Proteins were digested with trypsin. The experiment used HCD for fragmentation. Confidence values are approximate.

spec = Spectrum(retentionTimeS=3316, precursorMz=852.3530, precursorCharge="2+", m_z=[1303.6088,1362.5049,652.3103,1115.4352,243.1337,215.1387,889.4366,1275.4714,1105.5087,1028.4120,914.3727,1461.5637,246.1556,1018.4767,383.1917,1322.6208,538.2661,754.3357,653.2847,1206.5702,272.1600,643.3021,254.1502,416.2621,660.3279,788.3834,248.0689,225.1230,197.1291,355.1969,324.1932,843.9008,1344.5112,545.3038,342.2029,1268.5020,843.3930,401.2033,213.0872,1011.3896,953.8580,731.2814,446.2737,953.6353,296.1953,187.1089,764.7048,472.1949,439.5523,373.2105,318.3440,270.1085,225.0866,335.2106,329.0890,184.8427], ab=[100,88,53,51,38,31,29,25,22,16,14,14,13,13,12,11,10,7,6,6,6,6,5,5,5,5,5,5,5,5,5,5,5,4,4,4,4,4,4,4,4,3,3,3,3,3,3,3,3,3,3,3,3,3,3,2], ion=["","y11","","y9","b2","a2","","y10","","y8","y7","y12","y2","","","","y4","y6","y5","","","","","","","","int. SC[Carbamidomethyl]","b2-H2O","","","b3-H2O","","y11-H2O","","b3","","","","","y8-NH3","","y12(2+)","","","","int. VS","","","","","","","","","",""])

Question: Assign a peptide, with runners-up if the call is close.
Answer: ELVSC[Carbamidomethyl]SNC[Carbamidomethyl]TDYQ[Deamidated]AR
ID confidence: confident

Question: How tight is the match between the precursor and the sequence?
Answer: The calculated value is m/z 852.3536, and the resulting error is -0.7 ppm.

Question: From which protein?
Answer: Serine--tRNA ligase, cytoplasmic (SARS1, P49591), residues 391 to 404.

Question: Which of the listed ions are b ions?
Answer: b2 and b3.